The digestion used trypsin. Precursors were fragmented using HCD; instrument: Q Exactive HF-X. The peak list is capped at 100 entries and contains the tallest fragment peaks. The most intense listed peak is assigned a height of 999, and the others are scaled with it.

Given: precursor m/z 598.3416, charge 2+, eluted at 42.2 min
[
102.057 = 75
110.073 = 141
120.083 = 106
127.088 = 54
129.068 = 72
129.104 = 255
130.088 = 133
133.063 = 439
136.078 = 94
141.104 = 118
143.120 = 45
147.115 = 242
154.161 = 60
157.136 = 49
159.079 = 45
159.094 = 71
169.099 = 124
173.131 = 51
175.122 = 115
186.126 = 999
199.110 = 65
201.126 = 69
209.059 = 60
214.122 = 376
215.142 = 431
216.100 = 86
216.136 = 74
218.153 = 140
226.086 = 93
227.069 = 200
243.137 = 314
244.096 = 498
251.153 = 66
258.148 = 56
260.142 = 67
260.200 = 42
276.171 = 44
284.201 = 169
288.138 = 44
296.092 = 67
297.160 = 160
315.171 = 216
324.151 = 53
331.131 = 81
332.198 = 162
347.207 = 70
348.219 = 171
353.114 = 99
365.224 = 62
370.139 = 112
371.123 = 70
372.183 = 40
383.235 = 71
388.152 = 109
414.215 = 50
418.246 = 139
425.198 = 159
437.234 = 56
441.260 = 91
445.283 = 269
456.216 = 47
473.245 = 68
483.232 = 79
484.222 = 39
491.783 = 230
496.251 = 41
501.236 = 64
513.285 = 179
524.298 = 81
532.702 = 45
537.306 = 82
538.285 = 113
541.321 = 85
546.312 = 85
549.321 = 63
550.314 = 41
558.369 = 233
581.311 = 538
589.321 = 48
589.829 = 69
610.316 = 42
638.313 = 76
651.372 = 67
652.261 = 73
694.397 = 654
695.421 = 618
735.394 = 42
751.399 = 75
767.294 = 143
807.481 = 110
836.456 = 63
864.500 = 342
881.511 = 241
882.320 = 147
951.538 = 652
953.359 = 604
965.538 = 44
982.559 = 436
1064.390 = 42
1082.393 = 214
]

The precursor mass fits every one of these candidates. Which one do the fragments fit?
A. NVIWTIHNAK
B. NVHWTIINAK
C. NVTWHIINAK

Option C, NVTWHIINAK. Totals of matched b and y ions: 8 for A, 11 for B and 15 for C.

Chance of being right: 99%
Matched peaks:
110.073 → Imm-H
129.104 → y1-H2O
130.088 → y1-NH3
147.115 → y1
159.094 → Imm-W
186.126 → a2
201.126 → y2-NH3
214.122 → b2
218.153 → y2
297.160 → b3-H2O
315.171 → b3
332.198 → y3
348.219 → y6(2+)
425.198 → int TWH
437.234 → int WHI
441.260 → y7(2+)
445.283 → y4
484.222 → b4-NH3
491.783 → y8(2+)
538.285 → int TWHI
541.321 → y9(2+)
558.369 → y5
589.829 → p-NH3(2+)
610.316 → a5
638.313 → b5
751.399 → b6
881.511 → y7
965.538 → y8-NH3
982.559 → y8
Looks chimeric with: DQSGIIYAATR (2+), giving y1 175.122, b2 244.096, y2 276.171, b3 331.131, y3 347.207, b4 388.152, y4 418.246, b5 501.236, y5 581.311, y6 694.397, y7 807.481, y8 864.500, y9 951.538